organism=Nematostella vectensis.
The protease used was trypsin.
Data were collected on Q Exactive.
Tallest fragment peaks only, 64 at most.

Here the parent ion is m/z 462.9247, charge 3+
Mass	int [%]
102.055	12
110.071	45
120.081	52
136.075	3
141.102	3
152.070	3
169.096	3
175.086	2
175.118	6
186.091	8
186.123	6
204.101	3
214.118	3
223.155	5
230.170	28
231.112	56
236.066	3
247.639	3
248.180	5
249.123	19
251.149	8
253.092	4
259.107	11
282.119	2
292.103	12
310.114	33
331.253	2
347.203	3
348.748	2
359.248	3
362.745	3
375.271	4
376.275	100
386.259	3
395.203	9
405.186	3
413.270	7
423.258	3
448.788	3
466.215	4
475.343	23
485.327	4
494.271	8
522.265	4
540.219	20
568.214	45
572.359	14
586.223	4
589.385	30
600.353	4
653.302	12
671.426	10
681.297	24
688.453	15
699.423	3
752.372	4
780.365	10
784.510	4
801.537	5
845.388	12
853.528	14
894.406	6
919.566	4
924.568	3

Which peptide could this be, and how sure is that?
EFGDHLVNVK[TMT6plex]
Posterior probability: 99%

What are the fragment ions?
376.275 y1; 475.343 y2; 589.385 y3; 688.453 y4; 801.537 y5; 586.223 b5; 359.248 y1-NH3; 572.359 y3-NH3; 671.426 y4-NH3; 784.510 y5-NH3; 259.107 b2-H2O; 568.214 b5-H2O; 681.297 b6-H2O; 780.365 b7-H2O; 894.406 b8-H2O; 102.055 a1; 249.123 a2; 186.123 int. VN-CO; 214.118 int. VN; 223.155 int. HL-CO; 251.149 int. HL; 253.092 int. DH; 310.114 int. GDH; 110.071 immonium H; 120.081 immonium F; 230.170 cleaved tag

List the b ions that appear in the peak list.
b5.

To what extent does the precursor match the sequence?
The expected m/z is 462.9241, making the error +1.2 ppm.

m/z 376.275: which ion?
The ion y1 accounts for m/z 376.275: the last residue (K), charge 1+.

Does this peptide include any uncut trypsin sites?
Zero missed sites.